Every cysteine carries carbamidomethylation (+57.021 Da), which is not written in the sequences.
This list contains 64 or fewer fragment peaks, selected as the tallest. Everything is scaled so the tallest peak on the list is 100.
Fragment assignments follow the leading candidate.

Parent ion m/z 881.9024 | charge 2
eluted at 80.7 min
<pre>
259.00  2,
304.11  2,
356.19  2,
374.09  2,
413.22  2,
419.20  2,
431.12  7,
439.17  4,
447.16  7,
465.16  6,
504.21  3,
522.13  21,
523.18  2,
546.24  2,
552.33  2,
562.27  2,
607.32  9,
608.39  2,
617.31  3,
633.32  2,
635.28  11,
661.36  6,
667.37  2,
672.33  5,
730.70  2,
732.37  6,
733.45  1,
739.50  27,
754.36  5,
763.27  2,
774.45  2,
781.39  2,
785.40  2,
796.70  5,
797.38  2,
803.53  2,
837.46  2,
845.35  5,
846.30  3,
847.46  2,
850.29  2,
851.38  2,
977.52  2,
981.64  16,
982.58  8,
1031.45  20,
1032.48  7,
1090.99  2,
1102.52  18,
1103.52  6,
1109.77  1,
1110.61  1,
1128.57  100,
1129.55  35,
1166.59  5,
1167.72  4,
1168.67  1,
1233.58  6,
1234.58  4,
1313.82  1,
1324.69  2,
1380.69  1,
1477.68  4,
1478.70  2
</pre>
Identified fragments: 439.17 [y3 +YEK], 552.33 [y4 +I], 667.37 [y5 +D], 754.36 [y6 +S], 1031.45 [y8 +YN], 1102.52 [y9 +A], 1233.58 [y10 +M], 617.31 [y10++], 1477.68 [y12 +PF], 739.50 [y12++], 661.36 [b6], 732.37 [b7 +A], 851.38 [y7-NH3], 733.45 [b7 M+1], 1032.48 [y8 M+1], 1103.52 [y9 M+1], 1234.58 [y10 M+1], 1478.70 [y12 M+1]
Candidate: VADPFMAYNSDIYEK (99%)
Modified residues: none; Calculated monoisotopic mass: 1761.7920 Da; Precursor mass error: -1.0 ppm; Share of listed intensity explained: 29%; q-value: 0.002; Source protein: Uncharacterized protein (mhp496, Q600F9); Observed mass: 1761.790 Da; Stretches of unproven order: V1-D3, P4-F5, Y8-N9, Y13-K15

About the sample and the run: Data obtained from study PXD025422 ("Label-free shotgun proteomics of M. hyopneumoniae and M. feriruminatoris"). Organisms in this study: Mesomycoplasma hyopneumoniae 232 and Mycoplasma feriruminatoris. Protease for the digest: trypsin. Fragmentation was carried out by CID, with LTQ Orbitrap Velos as the instrument. Fragment m/z values are accurate only to about 0.5.